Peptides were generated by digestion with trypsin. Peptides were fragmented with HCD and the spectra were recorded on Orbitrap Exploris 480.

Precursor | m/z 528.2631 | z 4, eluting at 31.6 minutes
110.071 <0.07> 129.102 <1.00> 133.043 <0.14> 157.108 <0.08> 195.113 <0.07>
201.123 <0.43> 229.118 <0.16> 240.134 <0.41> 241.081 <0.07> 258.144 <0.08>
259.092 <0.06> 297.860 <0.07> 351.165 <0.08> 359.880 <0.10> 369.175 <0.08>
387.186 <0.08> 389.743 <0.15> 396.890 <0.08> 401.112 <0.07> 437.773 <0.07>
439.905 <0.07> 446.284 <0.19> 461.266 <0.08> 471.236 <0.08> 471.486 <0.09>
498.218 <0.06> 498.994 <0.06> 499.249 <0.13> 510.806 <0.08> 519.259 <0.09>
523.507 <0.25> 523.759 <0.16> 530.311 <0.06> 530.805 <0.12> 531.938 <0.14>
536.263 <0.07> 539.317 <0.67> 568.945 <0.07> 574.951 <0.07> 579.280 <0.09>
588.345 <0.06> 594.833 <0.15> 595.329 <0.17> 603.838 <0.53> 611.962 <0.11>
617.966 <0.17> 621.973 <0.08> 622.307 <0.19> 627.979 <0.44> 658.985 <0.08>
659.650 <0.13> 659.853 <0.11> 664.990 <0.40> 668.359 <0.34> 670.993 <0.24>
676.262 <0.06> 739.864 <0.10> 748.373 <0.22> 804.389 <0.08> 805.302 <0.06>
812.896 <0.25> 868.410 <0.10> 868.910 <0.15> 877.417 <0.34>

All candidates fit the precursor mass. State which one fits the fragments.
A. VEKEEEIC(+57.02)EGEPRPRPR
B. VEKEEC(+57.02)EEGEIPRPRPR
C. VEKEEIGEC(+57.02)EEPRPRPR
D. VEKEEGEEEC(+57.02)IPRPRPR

B: VEKEEC(+57.02)EEGEIPRPRPR.

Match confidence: very high
Annotated peaks: 389.743 [y(6)²⁺], 446.284 [y(7)²⁺], 297.860 [y(7)³⁺], 510.806 [y(8)²⁺], 539.317 [y(9)²⁺], 359.880 [y(9)³⁺], 603.838 [y(10)²⁺], 668.359 [y(11)²⁺], 748.373 [y(12)²⁺], 499.249 [y(12)³⁺], 812.896 [y(13)²⁺], 877.417 [y(14)²⁺], 627.979 [y(15)³⁺], 471.236 [y(15)⁴⁺], 670.993 [y(16)³⁺], 229.118 [b(2)], 157.108 [y(1)-H2O], 437.773 [y(7)-NH3²⁺], 530.311 [y(9)-H2O²⁺], 530.805 [y(9)-NH3²⁺], 594.833 [y(10)-H2O²⁺], 595.329 [y(10)-NH3²⁺], 739.864 [y(12)-NH3²⁺], 804.389 [y(13)-NH3²⁺], 868.410 [y(14)-H2O²⁺], 868.910 [y(14)-NH3²⁺], 201.123 [a(2)], 523.759 [p-H2O⁴⁺], 240.134 [int EK-H2O], 241.081 [int EE-H2O], 258.144 [int EK], 259.092 [int EE], 369.175 [int EKE-H2O], 387.186 [int EKE], 133.043 [C(cam) immonium], 471.486 [y(15)⁴⁺+i]